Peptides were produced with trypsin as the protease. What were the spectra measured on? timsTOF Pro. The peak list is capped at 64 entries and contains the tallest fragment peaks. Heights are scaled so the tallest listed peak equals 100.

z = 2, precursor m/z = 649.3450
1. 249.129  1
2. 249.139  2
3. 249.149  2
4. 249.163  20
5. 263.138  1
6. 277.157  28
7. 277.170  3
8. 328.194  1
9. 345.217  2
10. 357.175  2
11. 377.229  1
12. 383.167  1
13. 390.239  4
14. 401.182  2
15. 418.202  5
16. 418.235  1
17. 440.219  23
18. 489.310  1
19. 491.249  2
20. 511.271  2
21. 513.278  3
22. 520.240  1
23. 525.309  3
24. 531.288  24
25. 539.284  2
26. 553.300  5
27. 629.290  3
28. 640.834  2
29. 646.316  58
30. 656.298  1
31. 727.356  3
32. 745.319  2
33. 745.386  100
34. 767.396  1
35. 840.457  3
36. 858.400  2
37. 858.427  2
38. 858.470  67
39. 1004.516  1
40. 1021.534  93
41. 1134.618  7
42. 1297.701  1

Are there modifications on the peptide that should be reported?
No modification to report.

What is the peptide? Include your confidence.
YLYLVDLQDR - high, 99%

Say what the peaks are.
y6 = 745.386, y8 = 1021.534, y7 = 858.470, y5 = 646.316, b2 = 277.157, y4 = 531.288, b3 = 440.219, a2 = 249.163, y9 = 1134.618, y3 = 418.202, b4 = 553.300, int(LYL) = 390.239, a4 = 525.309, y7-H2O = 840.457, y5-NH3 = 629.290, y4-H2O = 513.278, y8^2 = 511.271, int(YLVD) = 491.249, y3-NH3 = 401.182, p-NH3^2 = 640.834, int(DLQ) = 357.175, b6 = 767.396, int(LYLV) = 489.310, y8-NH3 = 1004.516